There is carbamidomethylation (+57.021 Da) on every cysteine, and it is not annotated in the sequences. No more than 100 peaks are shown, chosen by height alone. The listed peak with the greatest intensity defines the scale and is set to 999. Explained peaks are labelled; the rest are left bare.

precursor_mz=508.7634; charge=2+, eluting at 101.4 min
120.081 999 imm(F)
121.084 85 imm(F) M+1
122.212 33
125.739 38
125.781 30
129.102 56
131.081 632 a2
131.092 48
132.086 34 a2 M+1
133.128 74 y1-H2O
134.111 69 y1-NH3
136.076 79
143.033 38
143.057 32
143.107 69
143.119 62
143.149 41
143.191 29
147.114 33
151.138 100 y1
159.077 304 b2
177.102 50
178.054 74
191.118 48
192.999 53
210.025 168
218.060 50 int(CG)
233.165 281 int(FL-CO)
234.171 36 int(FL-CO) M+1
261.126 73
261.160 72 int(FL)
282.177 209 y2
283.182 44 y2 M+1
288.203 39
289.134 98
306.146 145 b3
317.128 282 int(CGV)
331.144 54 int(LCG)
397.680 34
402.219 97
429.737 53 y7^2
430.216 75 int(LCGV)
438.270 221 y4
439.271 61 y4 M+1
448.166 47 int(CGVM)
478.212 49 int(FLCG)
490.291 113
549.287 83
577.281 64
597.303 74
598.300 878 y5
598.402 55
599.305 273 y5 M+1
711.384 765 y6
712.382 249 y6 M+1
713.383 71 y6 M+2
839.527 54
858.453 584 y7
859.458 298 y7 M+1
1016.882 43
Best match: SAFLCGVMK[+4.0251]
Reliability: confident
Modified residues: a SILAC label on K9
Chemical formula: C44H69[2H]4N11O12S2
Calculated mass: 1015.5133 Da
Mass error: -1.0 ppm
Intensity explained: 80%
Observed mass: 1015.512 Da
Residues whose order the peaks leave open: S1-A2, G6-V7

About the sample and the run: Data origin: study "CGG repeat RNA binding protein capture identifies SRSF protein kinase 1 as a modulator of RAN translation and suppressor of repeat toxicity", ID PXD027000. The analysed material came from Homo sapiens. Experimental condition: strain: HEK293T; material: cells; extract: FLAG pull-down of PP7-tagged RNA. Protein digestion was performed with trypsin. Measured on Orbitrap Fusion (HCD).